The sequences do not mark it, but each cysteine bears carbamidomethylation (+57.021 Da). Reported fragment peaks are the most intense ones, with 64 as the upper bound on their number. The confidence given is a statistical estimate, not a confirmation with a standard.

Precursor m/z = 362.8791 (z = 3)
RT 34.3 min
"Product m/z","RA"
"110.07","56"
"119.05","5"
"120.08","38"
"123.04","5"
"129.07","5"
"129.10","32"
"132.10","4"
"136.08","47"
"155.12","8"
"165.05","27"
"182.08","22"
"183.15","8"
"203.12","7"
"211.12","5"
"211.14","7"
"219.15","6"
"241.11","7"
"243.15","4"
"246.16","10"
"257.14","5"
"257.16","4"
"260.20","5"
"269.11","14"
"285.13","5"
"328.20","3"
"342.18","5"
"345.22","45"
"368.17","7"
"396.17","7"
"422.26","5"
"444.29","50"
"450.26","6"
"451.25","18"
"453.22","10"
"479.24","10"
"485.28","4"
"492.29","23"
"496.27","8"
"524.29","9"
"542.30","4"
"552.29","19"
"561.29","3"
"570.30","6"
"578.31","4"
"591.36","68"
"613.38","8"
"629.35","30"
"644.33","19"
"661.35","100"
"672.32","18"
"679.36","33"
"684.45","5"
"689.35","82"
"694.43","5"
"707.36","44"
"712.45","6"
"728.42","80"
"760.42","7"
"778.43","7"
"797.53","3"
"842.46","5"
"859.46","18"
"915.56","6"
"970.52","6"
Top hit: KVMHFVARV (confidence 99%)
Modifications: none | Formula: C50H83N15O10S | Calculated mass: 1085.6168 Da | From protein: Melanoma-associated antigen H1 (MAGEH1, Q9H213) | Residues: 175-183 | Neutral mass: 1085.615 Da | Order not shown by the fragments: K1-V2, A7-V9
Ions assigned: 345.22: y3; 444.29: y4; 591.36: y5; 728.42: y6; 859.46: y7; 496.27: b4; 257.16: y2-NH3; 328.20: y3-NH3; 211.14: b2-NH3; 342.18: b3-NH3; 479.24: b4-NH3; 368.17: int VMH; 110.07: Imm-H; 120.08: Imm-F

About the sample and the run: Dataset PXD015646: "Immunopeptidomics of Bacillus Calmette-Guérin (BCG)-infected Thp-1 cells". Sample conditions: organism: Homo sapiens infected with Mycobacterium bovis BCG; strain: THP-1; material: macrophage-like cells (PMA-differentiated); treatment: infection with BCG-GFP; extract: HLA class I-bound peptides (W6/32 immunoprecipitation); fraction: pooled odd HPLC fractions. Take into account that no protease digestion was applied to these peptides. MS used: Orbitrap Fusion Lumos.